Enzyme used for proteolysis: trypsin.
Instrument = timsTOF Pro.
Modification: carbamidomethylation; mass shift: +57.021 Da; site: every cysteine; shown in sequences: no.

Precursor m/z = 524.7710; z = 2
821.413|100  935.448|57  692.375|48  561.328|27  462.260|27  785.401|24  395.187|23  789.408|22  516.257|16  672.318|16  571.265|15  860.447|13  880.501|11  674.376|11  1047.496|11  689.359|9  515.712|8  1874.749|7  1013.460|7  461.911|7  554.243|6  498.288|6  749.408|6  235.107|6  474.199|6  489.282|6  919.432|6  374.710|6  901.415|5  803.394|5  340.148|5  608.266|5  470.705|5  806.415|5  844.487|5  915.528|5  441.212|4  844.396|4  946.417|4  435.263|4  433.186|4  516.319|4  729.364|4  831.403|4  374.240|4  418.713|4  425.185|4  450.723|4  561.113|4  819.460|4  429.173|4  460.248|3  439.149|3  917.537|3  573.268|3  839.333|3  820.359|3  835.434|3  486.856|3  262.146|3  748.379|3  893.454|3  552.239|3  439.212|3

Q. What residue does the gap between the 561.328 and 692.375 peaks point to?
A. The observed gap, 131.047, agrees with the residue mass of methionine (M), 131.040.

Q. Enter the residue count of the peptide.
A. It has 9 residues.

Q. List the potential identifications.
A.
* INEMVSSLR, 99%

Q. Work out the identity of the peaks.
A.
b3-NH3	340.15
y4	462.26
int NEMV	474.20
precursor-NH3++	516.26
y5	561.33
y6	692.38
y7-H2O	803.39
y7	821.41
y8	935.45